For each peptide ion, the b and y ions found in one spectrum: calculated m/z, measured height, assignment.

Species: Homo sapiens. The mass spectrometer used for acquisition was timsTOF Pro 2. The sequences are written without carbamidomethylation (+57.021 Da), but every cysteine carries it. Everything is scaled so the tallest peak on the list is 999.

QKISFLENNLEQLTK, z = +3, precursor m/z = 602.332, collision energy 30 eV
pk 1435.743 87 y12
pk 1316.684 226 b11
pk 1088.558 313 y9
pk 1074.558 87 b9
pk 960.515 339 b8
pk 959.516 530 y8
pk 846.472 87 b7
pk 845.473 669 y7
pk 731.430 87 y6
pk 722.875 96 b12(2+)
pk 717.429 104 b6
pk 618.346 999 y5
pk 604.345 599 b5
pk 594.325 730 b10(2+)
pk 489.303 200 y4
pk 370.245 313 b3
pk 361.245 321 y3
pk 248.160 96 y2

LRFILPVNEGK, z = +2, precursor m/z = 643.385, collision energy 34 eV
pk 1139.657 161 b10
pk 1016.578 644 y9
pk 953.593 451 b8
pk 839.550 838 b7
pk 756.425 564 y7
pk 643.429 854 b5
pk 643.341 999 y6
pk 447.220 161 y4
pk 333.177 758 y3

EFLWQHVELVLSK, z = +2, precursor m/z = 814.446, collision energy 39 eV
pk 1394.747 338 b11
pk 1351.773 309 y11
pk 1281.663 881 b10
pk 1238.689 720 y10
pk 1182.594 426 b9
pk 1069.510 353 b8
pk 1052.610 411 y9
pk 924.551 779 y8
pk 841.399 764 b6
pk 787.492 455 y7
pk 688.424 147 y6
pk 576.282 529 b4
pk 559.381 441 y5
pk 446.297 881 y4
pk 390.202 411 b3
pk 347.229 558 y3
pk 277.118 999 b2

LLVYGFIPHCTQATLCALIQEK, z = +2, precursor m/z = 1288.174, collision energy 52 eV
pk 903.534 999 b8
pk 806.481 190 b7
pk 693.397 172 b6
pk 517.298 723 y4
pk 404.214 413 y3

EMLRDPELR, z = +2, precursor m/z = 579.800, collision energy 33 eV
pk 984.482 134 b8
pk 871.398 219 b7
pk 742.355 107 b6
pk 645.302 780 b5
pk 629.325 251 y5
pk 530.276 53 b4
pk 514.298 999 y4
pk 288.203 353 y2

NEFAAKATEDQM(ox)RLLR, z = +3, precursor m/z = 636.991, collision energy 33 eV
pk 1076.552 256 y8
pk 833.441 779 y14(2+)
pk 759.906 134 y13(2+)
pk 589.303 317 y9(2+)
pk 538.779 999 y8(2+)
pk 391.161 183 b3
pk 331.169 816 b6(2+)
pk 244.093 999 b2

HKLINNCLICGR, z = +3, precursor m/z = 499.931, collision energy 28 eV
pk 892.413 333 y7
pk 778.370 159 y6
pk 618.339 602 y5
pk 606.372 523 b5
pk 505.255 999 y4
pk 497.269 824 b8(2+)
pk 492.329 555 b4
pk 440.727 999 b7(2+)
pk 392.171 824 y3
pk 379.245 682 b3
pk 266.161 349 b2
pk 232.140 174 y2

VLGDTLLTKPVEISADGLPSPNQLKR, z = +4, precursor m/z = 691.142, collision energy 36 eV
pk 1082.110 448 y20(2+)
pk 1025.568 999 y19(2+)
pk 941.567 563 b9
pk 939.537 871 y8
pk 842.484 653 y7
pk 812.936 461 y15(2+)
pk 755.452 922 y6
pk 658.399 448 y5
pk 544.357 307 y4
pk 486.256 794 b5
pk 471.287 320 b9(2+)
pk 470.272 730 y8(2+)
pk 421.746 845 y7(2+)
pk 378.230 897 y6(2+)

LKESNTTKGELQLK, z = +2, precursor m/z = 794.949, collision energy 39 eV
pk 1347.711 428 y12
pk 1329.701 285 b12
pk 1218.669 428 y11
pk 1201.642 439 b11
pk 1131.637 121 y10
pk 1017.594 132 y9
pk 959.516 362 b9
pk 916.546 307 y8
pk 902.494 252 b8
pk 815.499 198 y7
pk 774.399 132 b7
pk 687.404 351 y6
pk 673.352 692 b6
pk 501.340 582 y4
pk 458.261 121 b4
pk 388.255 999 y3
pk 260.197 110 y2
pk 242.186 812 b2

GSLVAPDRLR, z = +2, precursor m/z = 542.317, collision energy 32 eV
pk 939.573 193 y8
pk 909.515 233 b9
pk 826.489 153 y7
pk 796.431 160 b8
pk 727.421 266 y6
pk 656.384 313 y5
pk 559.331 73 y4
pk 525.303 733 b6
pk 444.304 759 y3
pk 428.250 186 b5
pk 357.213 999 b4
pk 288.203 193 y2
pk 258.145 140 b3